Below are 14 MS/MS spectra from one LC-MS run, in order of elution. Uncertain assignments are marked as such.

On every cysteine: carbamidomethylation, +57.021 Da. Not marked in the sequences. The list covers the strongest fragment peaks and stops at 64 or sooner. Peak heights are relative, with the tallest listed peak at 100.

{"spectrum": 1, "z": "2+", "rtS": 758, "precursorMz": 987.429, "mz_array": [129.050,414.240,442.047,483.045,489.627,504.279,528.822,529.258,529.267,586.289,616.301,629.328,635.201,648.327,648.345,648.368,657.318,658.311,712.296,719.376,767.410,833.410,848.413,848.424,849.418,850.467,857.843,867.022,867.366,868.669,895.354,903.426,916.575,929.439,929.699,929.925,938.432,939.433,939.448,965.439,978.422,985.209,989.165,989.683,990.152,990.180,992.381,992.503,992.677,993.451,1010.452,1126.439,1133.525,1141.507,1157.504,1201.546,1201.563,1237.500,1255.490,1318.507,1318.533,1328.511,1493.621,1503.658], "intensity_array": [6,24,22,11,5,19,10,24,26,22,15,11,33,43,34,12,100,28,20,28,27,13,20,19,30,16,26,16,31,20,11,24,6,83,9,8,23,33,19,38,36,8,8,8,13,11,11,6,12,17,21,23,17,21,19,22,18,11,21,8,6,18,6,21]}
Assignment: LEQASGASS(ph)SQEAGSSQAAK (40%); else LEQASGAS(ph)SSQEAGSSQAAK (25%); else LEQASGASSS(ph)QEAGSSQAAK (20%)
Positional isomers that this scan does not fully resolve.
Explained peaks (first sequence): y5 (504.279); y7 +GS (648.327); y8 +A (719.376); y9 +E (848.413); b5 (529.258); b6 +G (586.289); b7 +A (657.318); b11 (1126.439); b12 +E (1255.490); y18-NH3++ (857.843); b12-H3PO4 (1157.504); a7 (629.328); precursor-H3PO4++ (938.432); precursor-H2O++ (978.422)

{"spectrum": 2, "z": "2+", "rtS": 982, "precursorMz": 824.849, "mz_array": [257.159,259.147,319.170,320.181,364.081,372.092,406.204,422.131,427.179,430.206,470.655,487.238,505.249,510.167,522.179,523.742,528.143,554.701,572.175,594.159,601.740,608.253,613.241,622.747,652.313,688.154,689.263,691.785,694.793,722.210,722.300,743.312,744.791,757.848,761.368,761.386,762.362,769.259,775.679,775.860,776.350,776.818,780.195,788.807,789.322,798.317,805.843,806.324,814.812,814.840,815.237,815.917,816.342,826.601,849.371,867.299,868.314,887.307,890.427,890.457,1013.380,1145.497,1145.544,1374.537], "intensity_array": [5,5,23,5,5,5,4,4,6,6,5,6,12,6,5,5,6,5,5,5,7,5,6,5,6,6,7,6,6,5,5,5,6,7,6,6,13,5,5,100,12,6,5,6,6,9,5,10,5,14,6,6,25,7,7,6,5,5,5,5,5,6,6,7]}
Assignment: RDASEETS(ph)TSVMQK (30%); else RDASEET(ph)STSVMQK (20%); else RDAS(ph)EETSTSVMQK (15%); else RDASEETSTS(ph)VMQK (15%)
Positional isomers that this scan does not fully resolve.
Explained peaks (first sequence): b4 (430.206); b7 +EET (789.322); b12 (1374.537); y2-H2O (257.159); y10-NH3++ (601.740); b11-H3PO4 (1145.497); b11-H2O++ (613.241); precursor-H3PO4++ (775.860); precursor-NH3++ (816.342)

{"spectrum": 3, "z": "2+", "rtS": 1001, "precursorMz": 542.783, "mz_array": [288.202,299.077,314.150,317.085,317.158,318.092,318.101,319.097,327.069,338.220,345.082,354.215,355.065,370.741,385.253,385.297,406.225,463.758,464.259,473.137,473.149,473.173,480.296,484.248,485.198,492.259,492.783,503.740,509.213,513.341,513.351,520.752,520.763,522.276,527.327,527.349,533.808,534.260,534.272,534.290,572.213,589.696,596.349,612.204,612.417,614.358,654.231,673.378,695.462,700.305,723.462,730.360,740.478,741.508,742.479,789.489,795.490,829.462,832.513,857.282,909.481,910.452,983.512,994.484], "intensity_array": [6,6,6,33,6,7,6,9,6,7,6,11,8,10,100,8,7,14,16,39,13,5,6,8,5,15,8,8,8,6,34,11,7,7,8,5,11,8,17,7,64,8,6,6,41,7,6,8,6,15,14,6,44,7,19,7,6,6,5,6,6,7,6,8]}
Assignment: TY(ph)QVKPIR (99%)
Molecular formula: C46H78N13O15P
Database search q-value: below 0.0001
Explained peaks: y2 +IR (288.202); y3 +P (385.253); y4 +K (513.351); y5 +V (612.417); y6 +Q (740.478); y6++ (370.741); y7 +Y(ph) (983.512); y7++ (492.259); b2 +TY(ph) (345.082); b3 +Q (473.137); b4 +V (572.213); b5 +K (700.305); b7 +PI (910.452); y6-NH3 (723.462); b2-H2O (327.069); a2 (317.085); precursor-NH3++ (534.272)

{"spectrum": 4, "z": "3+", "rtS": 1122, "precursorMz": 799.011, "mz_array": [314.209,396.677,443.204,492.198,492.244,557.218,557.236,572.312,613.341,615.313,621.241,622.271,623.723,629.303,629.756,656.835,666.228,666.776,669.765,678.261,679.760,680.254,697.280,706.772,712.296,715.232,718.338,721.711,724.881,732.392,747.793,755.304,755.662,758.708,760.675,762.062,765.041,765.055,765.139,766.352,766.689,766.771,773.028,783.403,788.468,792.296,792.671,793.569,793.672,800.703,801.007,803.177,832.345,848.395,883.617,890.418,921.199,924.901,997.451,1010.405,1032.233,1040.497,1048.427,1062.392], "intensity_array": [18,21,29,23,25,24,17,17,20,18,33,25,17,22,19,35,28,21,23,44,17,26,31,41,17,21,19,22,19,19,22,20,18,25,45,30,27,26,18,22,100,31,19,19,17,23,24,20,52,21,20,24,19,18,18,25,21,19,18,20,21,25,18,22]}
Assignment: RTEARS(ph)SDEENGPPSSPDLDR (40%); else RTEARSS(ph)DEENGPPSSPDLDR (30%); else RT(ph)EARSSDEENGPPSSPDLDR (20%)
Positional isomers that this scan does not fully resolve.
Explained peaks (first sequence): y5 (615.313); y9++ (492.244); y10 +G (1040.497); b8++ (492.198); b10++ +EE (621.241); b11++ +N (678.261); b12++ +G (706.772); b13++ +P (755.304); b8-H3PO4++ (443.204); precursor-H3PO4+++ (766.352)

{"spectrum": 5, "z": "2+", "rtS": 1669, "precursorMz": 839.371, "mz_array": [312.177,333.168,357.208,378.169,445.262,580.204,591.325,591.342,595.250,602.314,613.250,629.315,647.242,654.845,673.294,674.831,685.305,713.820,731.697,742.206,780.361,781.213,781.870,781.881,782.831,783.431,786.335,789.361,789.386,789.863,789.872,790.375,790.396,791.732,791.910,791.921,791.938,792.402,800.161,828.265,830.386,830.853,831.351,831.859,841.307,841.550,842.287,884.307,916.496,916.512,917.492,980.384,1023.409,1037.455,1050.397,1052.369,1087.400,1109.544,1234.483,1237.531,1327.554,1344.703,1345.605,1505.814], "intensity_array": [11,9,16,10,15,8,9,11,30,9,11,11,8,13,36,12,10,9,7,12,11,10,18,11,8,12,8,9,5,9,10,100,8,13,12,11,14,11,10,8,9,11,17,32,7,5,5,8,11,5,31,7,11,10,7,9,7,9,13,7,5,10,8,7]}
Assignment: NHVDES(ph)PVEFPATR (90%)
Molecular formula: C69H105N20O27P
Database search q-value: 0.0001
Explained peaks: y5 (591.325); y8 +PVE (916.496); y11 +DES(ph) (1327.554); y12++ +V (713.820); b5 (595.250); b9 (1087.400); b10 +F (1234.483); b3-H2O (333.168); b7-NH3 (842.287); precursor-H3PO4++ (790.375); precursor-NH3++ (830.853); precursor-NH3++ 13C (831.351); precursor-NH3++ 13C2 (831.859)

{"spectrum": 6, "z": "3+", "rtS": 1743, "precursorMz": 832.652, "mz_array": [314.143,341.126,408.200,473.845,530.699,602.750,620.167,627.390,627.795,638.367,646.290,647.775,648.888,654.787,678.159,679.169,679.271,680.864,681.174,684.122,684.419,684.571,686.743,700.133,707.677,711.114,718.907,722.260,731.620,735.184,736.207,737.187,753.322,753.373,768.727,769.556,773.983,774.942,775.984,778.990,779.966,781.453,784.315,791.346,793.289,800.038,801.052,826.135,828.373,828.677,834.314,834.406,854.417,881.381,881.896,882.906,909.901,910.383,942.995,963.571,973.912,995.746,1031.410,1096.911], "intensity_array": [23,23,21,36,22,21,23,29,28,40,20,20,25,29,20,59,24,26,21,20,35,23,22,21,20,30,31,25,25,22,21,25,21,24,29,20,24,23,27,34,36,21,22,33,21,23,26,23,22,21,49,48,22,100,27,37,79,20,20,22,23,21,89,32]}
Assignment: DGMMY(ph)GPPVGTY(ph)HDPSAQEAGR (85%)
Molecular formula: C99H148N28O40P2S2
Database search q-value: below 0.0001
Explained peaks: y8++ (408.200); y14++ (784.315); y16++ +PP (881.381); y17++ +G (909.901); y18++ +Y(ph) (1031.410); y19++ +M (1096.911); y19+++ (731.620); b5 (678.159); b6 +G (735.184)

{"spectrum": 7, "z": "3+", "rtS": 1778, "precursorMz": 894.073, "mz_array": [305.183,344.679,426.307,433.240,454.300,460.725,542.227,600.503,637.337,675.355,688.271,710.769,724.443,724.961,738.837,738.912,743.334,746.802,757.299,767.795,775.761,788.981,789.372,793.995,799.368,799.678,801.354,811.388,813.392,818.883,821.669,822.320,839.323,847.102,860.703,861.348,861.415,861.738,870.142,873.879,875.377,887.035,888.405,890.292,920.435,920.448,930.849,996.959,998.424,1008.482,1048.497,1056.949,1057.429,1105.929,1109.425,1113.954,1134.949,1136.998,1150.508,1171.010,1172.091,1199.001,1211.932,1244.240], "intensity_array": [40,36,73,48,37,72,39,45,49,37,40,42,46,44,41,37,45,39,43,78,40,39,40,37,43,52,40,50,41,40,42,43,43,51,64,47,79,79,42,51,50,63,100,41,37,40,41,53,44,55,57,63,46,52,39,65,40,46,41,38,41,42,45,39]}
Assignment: LGLGLDDESNNQQAAATQS(ph)PGDSRR (40%); else LGLGLDDESNNQQAAATQSPGDS(ph)RR (10%)
Positional isomers that this scan does not fully resolve.
Explained peaks (first sequence): y9++ (542.227); y20++ (1113.954); y22++ +GL (1199.001); b5 (454.300); b8 +DDE (813.392); a5 (426.307); precursor-H3PO4+++ (861.415); precursor-NH3+++ (888.405)

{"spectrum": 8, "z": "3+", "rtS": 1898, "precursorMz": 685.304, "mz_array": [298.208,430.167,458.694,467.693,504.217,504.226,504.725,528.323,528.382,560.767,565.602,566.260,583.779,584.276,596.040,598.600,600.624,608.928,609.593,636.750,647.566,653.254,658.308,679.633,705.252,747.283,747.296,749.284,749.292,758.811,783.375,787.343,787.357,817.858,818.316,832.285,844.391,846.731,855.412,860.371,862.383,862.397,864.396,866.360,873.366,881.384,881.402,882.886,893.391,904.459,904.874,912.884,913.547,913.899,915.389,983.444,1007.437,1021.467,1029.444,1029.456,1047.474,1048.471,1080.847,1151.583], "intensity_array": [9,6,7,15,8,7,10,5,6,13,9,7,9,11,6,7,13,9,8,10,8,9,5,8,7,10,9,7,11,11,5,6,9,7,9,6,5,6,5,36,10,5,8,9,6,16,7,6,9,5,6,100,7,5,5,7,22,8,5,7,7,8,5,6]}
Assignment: TKPSDEEM(ox)LFIY(ph)GHYK (60%); else TKPSDEEM(ox)LFIYGHY(ph)K (30%)
Positional isomers that this scan does not fully resolve.
Explained peaks (first sequence): y5 (747.283); y6 +I (860.371); y7 +F (1007.437); y7++ (504.226); y8++ +L (560.767); y14++ (912.884); y14+++ (608.928); b6 (658.308); b7 +E (787.343); b8++ +M(ox) (467.693); b9 +L (1047.474); b8-H2O++ (458.694); b9-H2O (1029.456); precursor-NH3+++ (679.633); b9 13C (1048.471)

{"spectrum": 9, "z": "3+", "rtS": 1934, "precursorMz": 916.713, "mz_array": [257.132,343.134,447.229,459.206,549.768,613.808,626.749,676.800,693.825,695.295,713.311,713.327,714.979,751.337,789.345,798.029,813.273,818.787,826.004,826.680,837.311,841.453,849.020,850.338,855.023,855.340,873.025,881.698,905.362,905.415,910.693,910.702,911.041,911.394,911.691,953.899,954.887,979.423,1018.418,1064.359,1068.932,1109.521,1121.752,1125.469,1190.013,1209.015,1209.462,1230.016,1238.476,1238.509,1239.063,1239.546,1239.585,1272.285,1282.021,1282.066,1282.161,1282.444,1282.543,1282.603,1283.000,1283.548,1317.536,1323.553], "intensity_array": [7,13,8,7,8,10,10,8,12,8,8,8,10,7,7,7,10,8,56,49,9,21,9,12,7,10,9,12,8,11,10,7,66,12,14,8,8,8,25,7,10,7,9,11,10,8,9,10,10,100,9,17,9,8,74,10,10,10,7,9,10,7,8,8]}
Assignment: NASPEDVEY(ph)YNCQQELTDDLHK (65%); else NASPEDVEYY(ph)NCQQELTDDLHK (20%)
Positional isomers that this scan does not fully resolve.
Explained peaks (first sequence): y7 (841.453); y9++ +QE (549.768); y10++ +Q (613.808); y11++ +C (693.825); y14++ +Y(ph)YN (953.899); y15++ +E (1018.418); y17++ +DV (1125.469); y19++ +PE (1238.509); y20++ +S (1282.021); y20+++ (855.023); y21++ +A (1317.536); b7 (713.311); y19-NH3++ (1230.016); b7-H2O (695.295); precursor-H2O+++ (910.702); precursor-NH3+++ (911.041); internal PEDVEY(ph) (813.273)

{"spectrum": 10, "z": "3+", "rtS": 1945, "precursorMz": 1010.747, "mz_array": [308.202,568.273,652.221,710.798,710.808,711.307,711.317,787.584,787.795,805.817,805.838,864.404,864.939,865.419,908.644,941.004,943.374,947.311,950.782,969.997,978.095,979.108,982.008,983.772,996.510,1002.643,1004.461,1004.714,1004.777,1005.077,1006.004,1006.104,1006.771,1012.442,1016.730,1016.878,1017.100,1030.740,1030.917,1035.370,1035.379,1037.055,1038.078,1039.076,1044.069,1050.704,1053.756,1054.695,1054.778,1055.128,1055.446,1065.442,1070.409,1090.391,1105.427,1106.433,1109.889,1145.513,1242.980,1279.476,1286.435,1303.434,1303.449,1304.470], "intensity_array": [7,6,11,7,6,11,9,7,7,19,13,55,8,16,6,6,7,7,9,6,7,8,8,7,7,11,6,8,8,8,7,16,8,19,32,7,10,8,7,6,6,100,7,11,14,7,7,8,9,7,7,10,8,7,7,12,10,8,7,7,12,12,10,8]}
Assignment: ERECS(ph)PSS(ph)PLPPLPEDEEGSEVTNSK (40%); else ERECSPS(ph)S(ph)PLPPLPEDEEGSEVTNSK (10%); else ERECS(ph)PS(ph)SPLPPLPEDEEGSEVTNSK (10%)
Positional isomers that this scan does not fully resolve.
Explained peaks (first sequence): y13++ (710.808); y16++ +PPL (864.404); b10 (1303.449); b10++ (652.221); b13++ +PPL (805.817); b18++ (1105.427); b10-NH3 (1286.435); precursor-H3PO4+++ (978.095); precursor-NH3+++ (1005.077)

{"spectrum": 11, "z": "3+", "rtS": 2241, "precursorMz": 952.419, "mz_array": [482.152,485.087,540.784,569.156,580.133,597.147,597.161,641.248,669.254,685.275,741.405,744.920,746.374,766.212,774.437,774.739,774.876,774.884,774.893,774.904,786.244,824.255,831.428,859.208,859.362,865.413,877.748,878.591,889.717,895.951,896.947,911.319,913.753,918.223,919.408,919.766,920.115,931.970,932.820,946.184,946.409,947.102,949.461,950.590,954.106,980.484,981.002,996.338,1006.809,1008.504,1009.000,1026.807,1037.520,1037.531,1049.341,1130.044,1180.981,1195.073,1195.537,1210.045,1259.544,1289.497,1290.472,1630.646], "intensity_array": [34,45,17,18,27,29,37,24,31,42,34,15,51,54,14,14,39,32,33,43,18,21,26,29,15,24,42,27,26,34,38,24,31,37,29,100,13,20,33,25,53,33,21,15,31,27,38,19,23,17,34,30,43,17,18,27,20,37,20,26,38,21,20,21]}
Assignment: QGS(ph)DEWGGPAELGPGEAGPGWQDKPPR (90%)
Molecular formula: C121H176N35O44P
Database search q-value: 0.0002
Explained peaks: y9++ (540.784); y14++ (746.374); y15++ +G (774.884); y16++ +L (831.428); y17++ +E (895.951); y20++ +GPA (1008.504); y22++ +WG (1130.044); b5 (597.161); b5-NH3 (580.133); b6-NH3 (766.212); b12-H2O (1289.497); b12-NH3 (1290.472); precursor-H3PO4+++ (919.766); precursor-H2O+++ (946.409); y20++ 13C (1009.000)

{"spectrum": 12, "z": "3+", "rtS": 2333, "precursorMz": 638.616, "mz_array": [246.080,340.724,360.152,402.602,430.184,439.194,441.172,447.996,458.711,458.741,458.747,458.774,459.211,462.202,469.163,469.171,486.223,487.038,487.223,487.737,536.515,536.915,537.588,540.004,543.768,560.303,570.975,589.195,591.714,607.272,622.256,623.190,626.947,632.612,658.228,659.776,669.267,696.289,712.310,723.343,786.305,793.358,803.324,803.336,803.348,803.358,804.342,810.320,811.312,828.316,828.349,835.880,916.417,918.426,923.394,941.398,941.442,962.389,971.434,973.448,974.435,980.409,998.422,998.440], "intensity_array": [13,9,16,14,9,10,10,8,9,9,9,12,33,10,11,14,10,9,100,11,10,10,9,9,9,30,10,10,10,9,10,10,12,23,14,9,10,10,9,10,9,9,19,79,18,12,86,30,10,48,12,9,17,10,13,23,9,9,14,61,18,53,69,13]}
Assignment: EDSHPFDLGLY(ph)NEAVK (90%)
Molecular formula: C82H121N20O31P
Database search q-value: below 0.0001
Explained peaks: y5 (560.303); y6 +Y(ph) (803.336); y7 +L (916.417); y7++ (458.711); y8 +G (973.448); y8++ (487.223); y9++ +L (543.768); y12++ +PFD (723.343); b4 (469.171); b7 +PFD (828.316); b8 +L (941.398); b9 +G (998.422); y6-NH3 (786.305); b8-H2O (923.394); b8-H2O++ (462.202); b9-H2O (980.409); a4 (441.172); precursor-H2O+++ (632.612)

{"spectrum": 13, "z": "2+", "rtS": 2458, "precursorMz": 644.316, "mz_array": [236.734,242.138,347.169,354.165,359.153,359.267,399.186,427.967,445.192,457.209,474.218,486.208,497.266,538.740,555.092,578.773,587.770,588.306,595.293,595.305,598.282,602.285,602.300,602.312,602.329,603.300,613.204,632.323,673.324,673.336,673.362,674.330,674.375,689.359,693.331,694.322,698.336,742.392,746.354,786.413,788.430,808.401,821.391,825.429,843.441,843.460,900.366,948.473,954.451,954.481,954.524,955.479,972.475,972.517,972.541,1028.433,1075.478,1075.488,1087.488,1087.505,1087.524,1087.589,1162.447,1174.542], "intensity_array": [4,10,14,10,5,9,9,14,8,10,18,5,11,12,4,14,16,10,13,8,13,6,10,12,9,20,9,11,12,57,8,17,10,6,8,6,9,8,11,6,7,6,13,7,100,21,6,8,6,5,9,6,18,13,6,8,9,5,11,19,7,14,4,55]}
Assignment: ISDEGIAY(ph)LVK (99%)
Molecular formula: C55H91N12O21P
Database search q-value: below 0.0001
Explained peaks: y3 +LVK (359.267); y4 +Y(ph) (602.300); y5 +A (673.336); y6 +I (786.413); y7 +G (843.441); y8 +E (972.475); y9 +D (1087.505); y10 +S (1174.542); y10++ (587.770); b4 (445.192); y8-H2O (954.481); y10-H2O++ (578.773); y8-H2O 13C (955.479)

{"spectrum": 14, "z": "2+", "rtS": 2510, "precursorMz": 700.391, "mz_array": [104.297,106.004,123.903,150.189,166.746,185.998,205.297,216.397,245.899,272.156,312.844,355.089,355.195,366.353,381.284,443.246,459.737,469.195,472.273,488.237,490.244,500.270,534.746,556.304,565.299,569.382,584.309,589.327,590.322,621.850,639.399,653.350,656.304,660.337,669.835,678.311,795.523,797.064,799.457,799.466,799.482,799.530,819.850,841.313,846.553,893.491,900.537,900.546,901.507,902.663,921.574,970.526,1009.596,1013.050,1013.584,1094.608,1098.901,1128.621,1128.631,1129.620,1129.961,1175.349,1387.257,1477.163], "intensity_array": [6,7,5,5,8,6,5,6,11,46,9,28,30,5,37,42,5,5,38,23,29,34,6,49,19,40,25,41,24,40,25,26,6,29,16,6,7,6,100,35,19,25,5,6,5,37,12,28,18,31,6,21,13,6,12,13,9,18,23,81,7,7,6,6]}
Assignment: SAIDLTPIVVEDK (99%)
Molecular formula: C62H106N14O22
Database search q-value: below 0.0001
Explained peaks: y4 (490.244); y5 +V (589.327); y7 +PI (799.457); y9 +LT (1013.584); y10 +D (1128.621); b3 +SAI (272.156); b5 +DL (500.270); b10 (1009.596); y10-NH3++ (556.304); a5 (472.273); internal IDLT (443.246); internal PIVVED (653.350)

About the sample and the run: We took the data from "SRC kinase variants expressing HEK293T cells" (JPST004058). Biological source: Homo sapiens. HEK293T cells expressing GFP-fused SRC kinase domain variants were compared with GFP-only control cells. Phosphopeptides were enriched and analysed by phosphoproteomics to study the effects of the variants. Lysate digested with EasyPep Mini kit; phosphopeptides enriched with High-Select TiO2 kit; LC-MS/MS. The sample: strain: HEK293T; material: cell lysate; extract: TiO2 phosphopeptide enrichment. The proteins had been digested by trypsin.